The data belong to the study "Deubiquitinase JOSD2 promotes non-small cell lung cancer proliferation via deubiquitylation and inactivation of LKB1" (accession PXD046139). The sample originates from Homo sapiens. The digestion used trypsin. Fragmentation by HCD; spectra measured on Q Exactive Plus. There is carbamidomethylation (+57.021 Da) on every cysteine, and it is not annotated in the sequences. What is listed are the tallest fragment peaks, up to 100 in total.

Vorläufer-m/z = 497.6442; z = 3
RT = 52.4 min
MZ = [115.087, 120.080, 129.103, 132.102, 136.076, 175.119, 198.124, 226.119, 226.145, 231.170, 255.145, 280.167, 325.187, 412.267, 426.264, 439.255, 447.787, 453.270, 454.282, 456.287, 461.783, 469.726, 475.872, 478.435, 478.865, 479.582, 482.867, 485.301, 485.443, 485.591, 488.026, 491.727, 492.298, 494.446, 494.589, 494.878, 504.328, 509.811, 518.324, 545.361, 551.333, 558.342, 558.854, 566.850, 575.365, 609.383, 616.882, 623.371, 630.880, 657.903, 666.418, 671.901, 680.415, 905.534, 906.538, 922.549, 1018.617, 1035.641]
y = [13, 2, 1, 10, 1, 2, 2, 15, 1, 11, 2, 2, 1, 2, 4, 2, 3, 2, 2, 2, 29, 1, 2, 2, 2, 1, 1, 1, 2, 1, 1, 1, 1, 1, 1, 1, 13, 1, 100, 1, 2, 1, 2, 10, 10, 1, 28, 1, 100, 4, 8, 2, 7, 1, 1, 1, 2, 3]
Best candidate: RRPLSQLALPQVL (99%)
Calculated mass: 1489.9093 Da
Share of listed intensity explained: 72%
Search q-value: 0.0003
Protein match: Josephin-2 (JOSD2, Q8TAC2)
Location: 90-102
Measured neutral mass: 1489.911 Da
Peptide ends: one end was not made by the enzyme
Residues the ladder does not order: R1-L7
Assigned peaks:
m/z 132.10: y(1)
m/z 198.12: PQ-28 internal
m/z 226.12: PQ internal
m/z 231.17: y(2)
m/z 325.19: PQV internal
m/z 426.26: b(7)(2+)
m/z 439.26: y(4)-17
m/z 453.27: b(8)-17(2+)
m/z 461.78: b(8)(2+)
m/z 509.81: b(9)-17(2+)
m/z 518.32: b(9)(2+)
m/z 558.34: b(10)-17(2+)
m/z 566.85: b(10)(2+)
m/z 623.37: y(6)-17
m/z 630.88: b(11)(2+)
m/z 671.90: b(12)-17(2+)
m/z 680.42: b(12)(2+)
m/z 905.53: b(8)-17
m/z 906.54: b(8)-17+i
m/z 922.55: b(8)
m/z 1018.62: b(9)-17
m/z 1035.64: b(9)